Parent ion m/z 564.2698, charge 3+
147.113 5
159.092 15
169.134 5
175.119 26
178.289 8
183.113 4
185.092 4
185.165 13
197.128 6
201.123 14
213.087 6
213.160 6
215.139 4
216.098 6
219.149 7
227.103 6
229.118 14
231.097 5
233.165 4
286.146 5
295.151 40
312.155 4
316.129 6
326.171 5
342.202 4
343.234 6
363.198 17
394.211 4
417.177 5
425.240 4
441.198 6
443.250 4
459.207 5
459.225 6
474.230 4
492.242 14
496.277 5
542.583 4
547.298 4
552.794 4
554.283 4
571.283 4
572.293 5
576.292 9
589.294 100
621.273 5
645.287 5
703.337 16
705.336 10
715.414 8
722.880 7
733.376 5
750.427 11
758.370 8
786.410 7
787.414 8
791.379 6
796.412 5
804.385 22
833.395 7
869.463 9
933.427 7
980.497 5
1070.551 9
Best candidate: IDLTEWETNPESTR
Confidence: 0.99
Calculated monoisotopic mass: 1689.7846 Da
Explained intensity: 63%
From protein: Nucleoid-associated protein YejK (yejK, Q8XE68)
Residues: 152-165
Order not fixed by the main ion series: I1-D2, S12-T13
Ions assigned:
147.113 5 unassigned
159.092 15 W immonium
169.134 5 unassigned
175.119 26 y1
178.289 8 unassigned
183.113 4 unassigned
185.092 4 unassigned
185.165 13 unassigned
197.128 6 internal LT-H2O
201.123 14 a2
213.087 6 internal TE-H2O
213.160 6 unassigned
215.139 4 internal LT
216.098 6 internal TN
219.149 7 unassigned
227.103 6 internal PE
229.118 14 b2
231.097 5 internal TE
233.165 4 unassigned
286.146 5 y5-H2O++
295.151 40 y5++
312.155 4 unassigned
316.129 6 internal EW
326.171 5 unassigned
342.202 4 b3
343.234 6 unassigned
363.198 17 y3
394.211 4 unassigned
417.177 5 internal TEW
425.240 4 b4-H2O
441.198 6 unassigned
443.250 4 b4
459.207 5 internal DLTE
459.225 6 unassigned
474.230 4 y4-H2O
492.242 14 y4
496.277 5 unassigned
542.583 4 unassigned
547.298 4 unassigned
552.794 4 unassigned
554.283 4 b5-H2O
571.283 4 y5-H2O
572.293 5 b5
576.292 9 unassigned
589.294 100 y5
621.273 5 unassigned
645.287 5 unassigned
703.337 16 y6
705.336 10 unassigned
715.414 8 unassigned
722.880 7 unassigned
733.376 5 unassigned
750.427 11 unassigned
758.370 8 b6
786.410 7 unassigned
787.414 8 unassigned
791.379 6 unassigned
796.412 5 unassigned
804.385 22 y7
833.395 7 unassigned
869.463 9 unassigned
933.427 7 y8
980.497 5 unassigned
1070.551 9 unassigned

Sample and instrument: The sample was taken from Escherichia coli. The protein sample was treated with trypsin for digestion. The instrument used was Orbitrap Fusion Lumos.